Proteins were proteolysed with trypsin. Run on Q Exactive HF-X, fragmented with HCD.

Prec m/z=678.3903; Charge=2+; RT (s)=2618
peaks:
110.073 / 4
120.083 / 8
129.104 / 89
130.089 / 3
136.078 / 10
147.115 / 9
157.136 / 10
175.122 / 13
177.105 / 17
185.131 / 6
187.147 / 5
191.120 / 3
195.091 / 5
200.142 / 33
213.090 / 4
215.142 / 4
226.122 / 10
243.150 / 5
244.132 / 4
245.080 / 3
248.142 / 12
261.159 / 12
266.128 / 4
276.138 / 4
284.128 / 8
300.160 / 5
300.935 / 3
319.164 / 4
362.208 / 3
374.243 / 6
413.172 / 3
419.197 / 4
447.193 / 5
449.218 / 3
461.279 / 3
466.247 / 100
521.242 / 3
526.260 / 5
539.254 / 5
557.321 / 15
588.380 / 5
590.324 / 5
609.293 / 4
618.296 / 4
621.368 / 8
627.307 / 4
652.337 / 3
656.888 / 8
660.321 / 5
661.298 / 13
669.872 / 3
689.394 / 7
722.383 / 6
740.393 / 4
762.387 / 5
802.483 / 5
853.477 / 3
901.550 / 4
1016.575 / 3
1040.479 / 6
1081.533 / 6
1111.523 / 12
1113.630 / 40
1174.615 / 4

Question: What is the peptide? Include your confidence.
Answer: (carb)-AKPDAEITIINK - 0.85

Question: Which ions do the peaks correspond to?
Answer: y1-18 (129.104), y1-17 (130.089), y1 (147.115), b2-17 (226.122), b2 (243.150), y2-17 (244.132), y2 (261.159), PDA internal (284.128), y3 (374.243), PDAE internal (413.172), PDAEI internal (526.260), y10^2+ (557.321), y5 (588.380), y11^2+ (621.368), PDAEIT internal (627.307), prec-17^2+ (669.872), y8 (901.550), y9 (1016.575), y10 (1113.630)

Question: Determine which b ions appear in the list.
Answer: b2.

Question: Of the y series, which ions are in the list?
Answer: y1, y2, y3, y5, y8, y9, y10 and y11.

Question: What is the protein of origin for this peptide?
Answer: Putative NAD-disulfide oxidoreductase (BTBSAS_220014, A0A2X0S4Y5, Brochothrix thermosphacta), residues 25 to 36 (shared; other genes: 1).